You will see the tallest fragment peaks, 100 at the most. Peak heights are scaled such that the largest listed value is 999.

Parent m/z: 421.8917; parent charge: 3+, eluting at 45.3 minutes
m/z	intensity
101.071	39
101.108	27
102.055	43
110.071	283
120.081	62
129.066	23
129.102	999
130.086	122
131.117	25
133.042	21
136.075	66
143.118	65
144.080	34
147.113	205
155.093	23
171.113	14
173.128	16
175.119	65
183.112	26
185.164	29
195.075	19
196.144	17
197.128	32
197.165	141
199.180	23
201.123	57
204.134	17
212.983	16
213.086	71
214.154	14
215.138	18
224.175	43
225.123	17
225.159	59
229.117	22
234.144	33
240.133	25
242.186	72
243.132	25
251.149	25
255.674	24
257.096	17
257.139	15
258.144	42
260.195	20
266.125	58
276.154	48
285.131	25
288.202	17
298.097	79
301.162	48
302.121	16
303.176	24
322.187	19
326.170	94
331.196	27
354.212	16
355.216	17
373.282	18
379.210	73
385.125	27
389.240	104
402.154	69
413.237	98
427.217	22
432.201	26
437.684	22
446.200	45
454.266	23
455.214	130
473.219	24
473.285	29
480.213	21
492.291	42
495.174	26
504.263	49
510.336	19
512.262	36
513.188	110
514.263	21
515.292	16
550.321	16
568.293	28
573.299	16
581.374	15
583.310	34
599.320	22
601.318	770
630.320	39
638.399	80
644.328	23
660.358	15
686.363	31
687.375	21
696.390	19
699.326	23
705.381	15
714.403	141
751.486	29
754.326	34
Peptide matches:
- HC[Carbamidomethyl]SQLGAHLLK, probability 99%
Chemical formula: C54H90N18O15S
Bond coverage: 9 of 10
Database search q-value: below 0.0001
From protein: C-type lectin domain family 7 member A (Clec7a, Q6QLQ4)
Location: 146-156
Protein's organism: Mus musculus
Measured neutral mass: 1262.653 Da
Stretches of unproven order: H1-C2
What each peak is: {"y1": 147.113, "y2": 260.195, "y3": 373.282, "y4": 510.336, "y4^2": 255.674, "y5": 581.374, "y6": 638.399, "y7": 751.486, "b2": 298.097, "b3": 385.125, "b4": 513.188, "b4^2": 257.096, "b7": 754.326, "b8^2": 446.200, "y1-18": 129.102, "y1-17": 130.086, "b4-18": 495.174, "b8-17^2": 437.684, "Imm-Q": 101.071, "Imm-K": 101.108, "Imm-H": 110.071, "Imm-C(cam)": 133.042}
Further peaks fit a co-eluting peptide: KLPDLEK, 2+, precursor 421.75. Ions: b2 242.186, y2 276.154, y3 389.240, b4 454.266, y4 504.263, y5 601.318, b6 696.390, y6 714.403

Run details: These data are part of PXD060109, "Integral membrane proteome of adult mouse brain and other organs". The specimen is from Mus musculus. The sample: genotype: wild type; material: lung; extract: integral membrane fraction (carbonate-extracted); time: adult. Proteins were digested with trypsin.